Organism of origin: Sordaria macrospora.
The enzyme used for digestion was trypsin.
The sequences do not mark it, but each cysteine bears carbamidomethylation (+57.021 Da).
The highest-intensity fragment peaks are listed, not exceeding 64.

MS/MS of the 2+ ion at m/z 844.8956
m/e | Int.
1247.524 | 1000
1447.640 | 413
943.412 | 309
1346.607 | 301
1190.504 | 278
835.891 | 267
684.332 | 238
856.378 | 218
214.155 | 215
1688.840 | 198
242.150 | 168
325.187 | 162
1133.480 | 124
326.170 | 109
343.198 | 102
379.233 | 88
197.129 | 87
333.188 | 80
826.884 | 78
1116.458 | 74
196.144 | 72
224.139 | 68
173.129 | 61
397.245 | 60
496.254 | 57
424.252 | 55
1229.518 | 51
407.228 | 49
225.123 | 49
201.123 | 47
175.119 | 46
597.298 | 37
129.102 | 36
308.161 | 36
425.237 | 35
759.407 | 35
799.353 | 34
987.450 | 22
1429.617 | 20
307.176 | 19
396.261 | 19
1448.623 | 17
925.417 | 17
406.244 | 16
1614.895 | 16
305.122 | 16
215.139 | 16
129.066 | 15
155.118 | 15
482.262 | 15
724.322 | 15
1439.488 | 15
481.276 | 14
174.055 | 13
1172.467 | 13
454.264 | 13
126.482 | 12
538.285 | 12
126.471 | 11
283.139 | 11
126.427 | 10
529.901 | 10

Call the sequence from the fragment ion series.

The precursor at m/z 844.8956 with charge 2+ has a neutral mass of 1687.777 Da.

y ions, from the C-terminus, starting at water plus a proton (19.018):
y1 175.119: +156.101 = R
y3 333.188: +158.069 = a gap that may be A + S, or G + T (this step gives no order)
y4 496.254: +163.066 = Y
y5 597.298: +101.044 = T
y6 684.332: +87.034 = S
y7 799.353: +115.021 = D
y8 856.378: +57.025 = G
y9 943.412: +87.034 = S
y10 1133.480: +190.068 = W(+3.99)
y11 1190.504: +57.024 = G
y12 1247.524: +57.020 = G
y13 1346.607: +99.083 = V
y14 1447.640: +101.033 = T
Step from the final y ion to the whole peptide (MH+): 241.14 = a gap that may be L/I + Q (this step gives no order)

Reading from the N-terminal end, the b series starts at a proton (1.007):
b2 242.150: +241.143 = a gap that may be L/I + Q (this step gives no order)
b3 343.198: +101.048 = T

Reading, N- to C-terminus: [gap 241.143]TVGGW(kyn)SGDSTY[gap 158.069]R (unresolved stretches are given as masses).

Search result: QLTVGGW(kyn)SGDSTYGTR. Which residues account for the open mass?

241.143 = QL (calculated 241.143)
158.069 = GT (calculated 158.069)
Calculated mass 1687.780 Da; observed 1687.777 Da.

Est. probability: 0.90
Identified fragments:
internal TV-CO 173.129
y1 175.119
internal LT-H2O 197.129
internal TV 201.123
a2 214.155
internal LT 215.139
b2-H2O 224.139
b2-NH3 225.123
b2 242.150
internal GGW(kyn) 305.122
b3-H2O 325.187
b3-NH3 326.170
y3 333.188
b3 343.198
b4-H2O 424.252
b4-NH3 425.237
b5-H2O 481.276
b5-NH3 482.262
y4 496.254
y5 597.298
y6 684.332
y14++ 724.322
y7 799.353
parent-H2O++ 835.891
y8 856.378
y9 943.412
b10-H2O 987.450
y10-NH3 1116.458
y10 1133.480
y11 1190.504
y12-H2O 1229.518
y12 1247.524
y13 1346.607
y14-H2O 1429.617
y14 1447.640